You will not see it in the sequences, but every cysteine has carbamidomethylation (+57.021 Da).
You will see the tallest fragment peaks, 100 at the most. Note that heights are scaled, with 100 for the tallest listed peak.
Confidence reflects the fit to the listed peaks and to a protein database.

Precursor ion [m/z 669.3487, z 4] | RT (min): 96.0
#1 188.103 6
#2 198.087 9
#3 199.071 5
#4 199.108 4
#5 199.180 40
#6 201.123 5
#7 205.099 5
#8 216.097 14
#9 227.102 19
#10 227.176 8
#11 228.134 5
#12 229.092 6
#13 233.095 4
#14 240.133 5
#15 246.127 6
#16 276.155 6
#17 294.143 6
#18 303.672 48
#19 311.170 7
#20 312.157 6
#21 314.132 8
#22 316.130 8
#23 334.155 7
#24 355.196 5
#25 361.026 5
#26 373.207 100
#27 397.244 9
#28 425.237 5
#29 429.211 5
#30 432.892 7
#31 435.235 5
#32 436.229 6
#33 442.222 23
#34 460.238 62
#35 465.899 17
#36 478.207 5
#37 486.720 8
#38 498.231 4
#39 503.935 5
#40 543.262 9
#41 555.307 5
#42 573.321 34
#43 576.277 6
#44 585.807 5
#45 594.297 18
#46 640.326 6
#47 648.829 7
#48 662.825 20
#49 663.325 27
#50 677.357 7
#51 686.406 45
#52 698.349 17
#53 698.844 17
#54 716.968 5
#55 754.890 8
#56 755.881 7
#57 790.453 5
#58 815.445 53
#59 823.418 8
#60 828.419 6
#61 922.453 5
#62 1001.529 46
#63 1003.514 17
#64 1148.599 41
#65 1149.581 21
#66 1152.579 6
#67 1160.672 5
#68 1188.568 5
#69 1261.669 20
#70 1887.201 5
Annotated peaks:
y2 +EK 276.155
y3 +P 373.207
y4 +S 460.238
y5 +L 573.321
y6 +L 686.406
y7 +E 815.445
y8 +W 1001.529
y9 +F 1148.599
y10 +L 1261.669
b2 +QS 216.097
y3-18 355.196
y4-18 442.222
y5-18 555.307
b2-18 198.087
b2-17 199.071
b3-18 311.170
b3-17 312.157
b4-17 425.237
b12-17 1188.568
b12-18(2+) 594.297
b13-18(2+) 662.825
b13-17(2+) 663.325
b14-18(2+) 698.349
b14-17(2+) 698.844
b15-18(2+) 754.890
b16-18(2+) 828.419
a2 188.103
int PE-28 199.108
int LI-28 199.180
int SL 201.123
int PE 227.102
int LI 227.176
int IN 228.134
int NN 229.092
int SPE 314.132
int WE 316.130
int FW 334.155
int WEL 429.211
int LNHA 436.229
int LFWE 576.277
First choice: QSLINNGGGHLNHALFWELLSPEK - highly likely
Theoretical neutral mass: 2673.3663 Da
Precursor error: -0.2 ppm
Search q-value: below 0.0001

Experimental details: Sample source (organism): Streptococcus mutans serotype C. The proteins underwent trypsin digestion. Instrument for these spectra: Q Exactive HF.